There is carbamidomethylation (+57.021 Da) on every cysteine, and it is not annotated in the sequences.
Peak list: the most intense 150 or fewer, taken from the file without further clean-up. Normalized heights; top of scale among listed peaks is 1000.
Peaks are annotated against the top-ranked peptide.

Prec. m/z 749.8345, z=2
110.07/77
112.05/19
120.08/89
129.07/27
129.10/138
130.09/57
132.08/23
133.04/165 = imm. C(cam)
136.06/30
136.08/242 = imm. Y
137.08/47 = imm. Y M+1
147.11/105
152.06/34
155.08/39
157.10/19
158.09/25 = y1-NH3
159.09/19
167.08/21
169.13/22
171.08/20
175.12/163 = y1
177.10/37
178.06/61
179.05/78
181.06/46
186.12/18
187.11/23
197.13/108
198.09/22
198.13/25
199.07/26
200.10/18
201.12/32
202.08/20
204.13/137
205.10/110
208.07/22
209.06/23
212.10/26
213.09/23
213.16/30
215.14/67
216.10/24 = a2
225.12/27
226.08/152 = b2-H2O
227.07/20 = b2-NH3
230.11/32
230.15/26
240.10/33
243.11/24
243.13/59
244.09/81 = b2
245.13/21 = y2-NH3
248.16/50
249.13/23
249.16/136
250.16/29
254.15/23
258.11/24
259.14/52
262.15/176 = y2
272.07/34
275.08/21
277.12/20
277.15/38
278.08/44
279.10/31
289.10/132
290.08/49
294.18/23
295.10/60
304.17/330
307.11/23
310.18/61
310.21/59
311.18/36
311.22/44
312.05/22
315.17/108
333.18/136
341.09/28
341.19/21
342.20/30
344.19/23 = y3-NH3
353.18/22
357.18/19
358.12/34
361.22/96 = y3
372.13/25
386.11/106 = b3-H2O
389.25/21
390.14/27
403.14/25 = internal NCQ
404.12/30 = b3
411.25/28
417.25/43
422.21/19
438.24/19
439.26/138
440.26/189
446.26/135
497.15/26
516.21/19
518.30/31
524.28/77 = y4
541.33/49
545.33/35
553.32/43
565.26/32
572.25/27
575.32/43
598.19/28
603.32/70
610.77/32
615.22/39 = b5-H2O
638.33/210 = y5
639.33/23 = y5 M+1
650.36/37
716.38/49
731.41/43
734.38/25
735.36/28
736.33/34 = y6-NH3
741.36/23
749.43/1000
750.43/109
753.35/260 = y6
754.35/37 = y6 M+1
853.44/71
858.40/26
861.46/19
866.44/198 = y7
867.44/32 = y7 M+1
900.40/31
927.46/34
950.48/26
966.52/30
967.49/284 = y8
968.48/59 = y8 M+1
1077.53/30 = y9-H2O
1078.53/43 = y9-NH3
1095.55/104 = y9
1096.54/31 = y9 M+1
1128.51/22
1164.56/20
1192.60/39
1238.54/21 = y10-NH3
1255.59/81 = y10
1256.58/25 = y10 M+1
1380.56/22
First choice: ENCQTLDNYVSR, probability 99%
Elemental formula: C60H95N19O24S
Calculated mass: 1497.6518 Da
Error: +1.8 ppm
Share of listed intensity explained: 32%
Source protein: Golgi SNAP receptor complex member 2 homolog memb-1 (memb-1, P41941)
Location: 47-58
Order not fixed by the main ion series: E1-N2

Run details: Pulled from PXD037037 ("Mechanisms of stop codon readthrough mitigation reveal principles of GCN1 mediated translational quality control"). The study's record names Caenorhabditis elegans and Homo sapiens. Proteolysis was carried out with trypsin. Tandem mass spectra were obtained on Q Exactive HF by means of HCD fragmentation.